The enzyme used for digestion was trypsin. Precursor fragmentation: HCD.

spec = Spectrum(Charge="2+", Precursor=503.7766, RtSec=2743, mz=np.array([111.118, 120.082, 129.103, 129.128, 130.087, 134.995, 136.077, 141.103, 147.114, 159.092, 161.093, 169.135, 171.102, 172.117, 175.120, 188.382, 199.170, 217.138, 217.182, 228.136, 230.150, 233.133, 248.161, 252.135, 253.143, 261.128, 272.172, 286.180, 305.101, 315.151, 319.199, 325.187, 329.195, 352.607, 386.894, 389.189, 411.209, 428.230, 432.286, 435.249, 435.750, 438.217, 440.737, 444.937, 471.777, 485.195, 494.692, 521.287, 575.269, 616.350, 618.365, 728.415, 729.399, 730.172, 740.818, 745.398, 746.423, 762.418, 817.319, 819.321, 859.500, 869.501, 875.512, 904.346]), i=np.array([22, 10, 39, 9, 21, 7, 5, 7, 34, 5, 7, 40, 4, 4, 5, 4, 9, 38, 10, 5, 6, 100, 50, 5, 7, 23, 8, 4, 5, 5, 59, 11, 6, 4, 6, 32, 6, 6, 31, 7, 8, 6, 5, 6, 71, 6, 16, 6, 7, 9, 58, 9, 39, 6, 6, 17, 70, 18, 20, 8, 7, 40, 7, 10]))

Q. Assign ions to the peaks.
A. 147.11 y1 | 248.16 y2 | 319.20 y3 | 432.29 y4 | 618.37 y5 | 746.42 y6 | 859.50 y7 | 261.13 b2 | 389.19 b3 | 575.27 b4 | 129.10 y1-H2O | 130.09 y1-NH3 | 230.15 y2-H2O | 728.42 y6-H2O | 729.40 y6-NH3 | 325.19 b3-CH4SO | 233.13 a2 | 471.78 precursor-CH4SO++ | 428.23 LQW internal | 159.09 imm W

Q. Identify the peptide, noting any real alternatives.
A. M[Oxidation]LQWLATK
Estimated probability: 99%

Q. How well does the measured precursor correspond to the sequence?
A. Using the theoretical m/z of 503.7731, one obtains an error of +6.9 ppm.